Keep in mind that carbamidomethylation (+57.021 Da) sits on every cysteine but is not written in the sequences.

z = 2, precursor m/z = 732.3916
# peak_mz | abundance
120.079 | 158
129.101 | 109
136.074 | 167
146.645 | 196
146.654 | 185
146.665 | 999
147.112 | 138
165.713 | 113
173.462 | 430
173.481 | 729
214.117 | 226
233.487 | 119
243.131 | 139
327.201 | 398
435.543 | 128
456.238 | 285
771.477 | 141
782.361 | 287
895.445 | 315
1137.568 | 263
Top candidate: [Carbamyl]-GLIEIISNAAEYK - 85%
Mods: carbamylation on the N-terminus | Elemental formula: C65H106N16O22 | Calculated monoisotopic mass: 1462.7668 Da | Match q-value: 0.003 | Observed mass: 1462.769 Da
Marked peaks:
129.101 → y1-H2O
136.074 → imm Y
147.112 → y1
214.117 → b2
327.201 → b3
456.238 → b4
782.361 → y7
895.445 → y8
1137.568 → y10

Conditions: Sample origin: Labeo rohita. Conditions of this sample: material: intestine tissue; treatment: vehicle (PBS injection); time: 48 hours post infection. Digestion was done with trypsin. The fragmentation method was HCD, and the measurements were made on Orbitrap Fusion.